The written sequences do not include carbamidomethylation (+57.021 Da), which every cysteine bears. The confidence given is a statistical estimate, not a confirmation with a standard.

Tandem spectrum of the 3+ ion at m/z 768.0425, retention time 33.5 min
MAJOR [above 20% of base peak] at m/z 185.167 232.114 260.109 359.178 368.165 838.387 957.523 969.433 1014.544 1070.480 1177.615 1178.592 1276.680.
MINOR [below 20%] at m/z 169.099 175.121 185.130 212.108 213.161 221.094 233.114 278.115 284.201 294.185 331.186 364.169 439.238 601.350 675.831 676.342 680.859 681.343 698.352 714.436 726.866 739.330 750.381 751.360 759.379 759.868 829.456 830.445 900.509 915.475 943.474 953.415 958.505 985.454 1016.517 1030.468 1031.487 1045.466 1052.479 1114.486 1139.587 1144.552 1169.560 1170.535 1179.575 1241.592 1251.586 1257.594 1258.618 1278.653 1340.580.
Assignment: LVALGHAYHPEEFVCSQCGK (confidence 65%) or something else (confidence 35%)
Neutral mass: 2301.106 Da
What each peak is:
m/z 185.167: a2+
m/z 213.161: b2+
m/z 284.201: b3+
m/z 364.169: y3+
m/z 739.330: y12++
m/z 953.415: y16++
m/z 1114.486: y9+
m/z 1340.580: y11+

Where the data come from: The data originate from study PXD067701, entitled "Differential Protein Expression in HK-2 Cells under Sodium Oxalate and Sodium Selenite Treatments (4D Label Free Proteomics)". Taxon: Homo sapiens. Recorded for this sample: strain: HK-2; material: cells. Proteolysis was carried out with trypsin. Spectra from Q Exactive, fragmentation method HCD.